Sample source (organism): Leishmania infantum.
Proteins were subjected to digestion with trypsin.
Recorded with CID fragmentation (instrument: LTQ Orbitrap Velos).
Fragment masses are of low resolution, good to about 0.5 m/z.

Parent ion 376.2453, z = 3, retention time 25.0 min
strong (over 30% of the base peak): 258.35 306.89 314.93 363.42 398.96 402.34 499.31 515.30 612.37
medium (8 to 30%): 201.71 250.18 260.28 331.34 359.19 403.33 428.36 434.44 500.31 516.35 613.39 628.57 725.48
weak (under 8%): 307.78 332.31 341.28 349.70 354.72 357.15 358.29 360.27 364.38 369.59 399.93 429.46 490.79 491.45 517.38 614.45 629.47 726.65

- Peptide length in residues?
  11 residues in total.

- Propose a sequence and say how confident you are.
  KIDAALIAAIK
Estimated confidence: firm, 99%

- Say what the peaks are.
  y4 2+ 201.71 | b5 2+ 250.18 | y5 2+ 258.35 | y2 260.28 | b6 2+ 306.89 | y6 2+ 314.93 | y3 331.34 | b3 357.15 | b7 2+ 363.42 | b8 2+ 398.96 | y4 402.34 | y4 13C 403.33 | b4 428.36 | b4 13C 429.46 | b9 2+ or y9-H2O 2+ 434.44 | b5 499.31 | b5 13C 500.31 | y5 515.30 | y5 13C 516.35 | b6 612.37 | b6 13C 613.39 | y6 628.57 | y6 13C 629.47 | b7 725.48 | b7 13C 726.65

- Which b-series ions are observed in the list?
  b3, b4, b5, b6, b7 and b8.

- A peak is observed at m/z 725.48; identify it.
  m/z 725.48: b7, the first 7 residues (KIDAALI), charge 1+.

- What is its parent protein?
  60S ribosomal protein L6 (LINF_150018200, A0A6L0WWK5), residues 156 to 166.

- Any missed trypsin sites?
  Missed cleavages: 1; C-terminal to K1.